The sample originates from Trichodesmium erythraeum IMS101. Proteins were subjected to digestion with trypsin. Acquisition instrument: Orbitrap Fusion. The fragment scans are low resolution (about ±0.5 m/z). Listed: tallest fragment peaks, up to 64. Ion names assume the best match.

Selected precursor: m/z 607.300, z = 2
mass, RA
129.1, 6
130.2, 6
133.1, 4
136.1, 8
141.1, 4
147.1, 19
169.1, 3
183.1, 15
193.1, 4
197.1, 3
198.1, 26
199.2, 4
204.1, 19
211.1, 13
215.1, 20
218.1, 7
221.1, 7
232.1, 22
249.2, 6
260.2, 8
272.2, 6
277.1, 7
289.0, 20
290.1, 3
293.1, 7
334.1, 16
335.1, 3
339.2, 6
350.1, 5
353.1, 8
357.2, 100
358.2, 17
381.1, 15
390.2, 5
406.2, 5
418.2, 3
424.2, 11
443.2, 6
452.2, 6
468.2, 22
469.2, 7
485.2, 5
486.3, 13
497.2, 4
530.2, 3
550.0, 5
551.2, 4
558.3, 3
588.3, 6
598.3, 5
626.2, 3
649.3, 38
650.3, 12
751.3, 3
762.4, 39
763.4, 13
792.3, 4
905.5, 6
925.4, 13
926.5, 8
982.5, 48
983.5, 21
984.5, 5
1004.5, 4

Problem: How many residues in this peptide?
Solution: 10 residues.

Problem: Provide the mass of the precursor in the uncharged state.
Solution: A neutral mass of 1212.585 Da follows from (m/z − 1.00728) × 2.

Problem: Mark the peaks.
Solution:
* 147.1 = y1 +K
* 260.2 = y2 +I
* 357.2 = y3 +P
* 486.3 = y4 +E
* 649.3 = y5 +Y
* 762.4 = y6 +I
* 925.4 = y7 +Y
* 982.5 = y8 +G
* 232.1 = b2 +AC(+57.02)
* 289.0 = b3 +G
* 452.2 = b4 +Y
* 129.1 = y1-H2O
* 339.2 = y3-H2O
* 468.2 = y4-H2O
* 215.1 = b2-NH3
* 204.1 = a2
* 424.2 = a4
* 598.3 = precursor-H2O++
* 136.1 = immonium Y
* 358.2 = y3 isotope
* 650.3 = y5 isotope
* 763.4 = y6 isotope
* 926.5 = y7 isotope
* 983.5 = y8 isotope

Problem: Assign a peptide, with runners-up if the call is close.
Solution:
  AC(+57.02)GYIYEPIK - 99%

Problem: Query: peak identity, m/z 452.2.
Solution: m/z 452.2 represents b4, namely the first 4 residues (ACGY), charge 1+.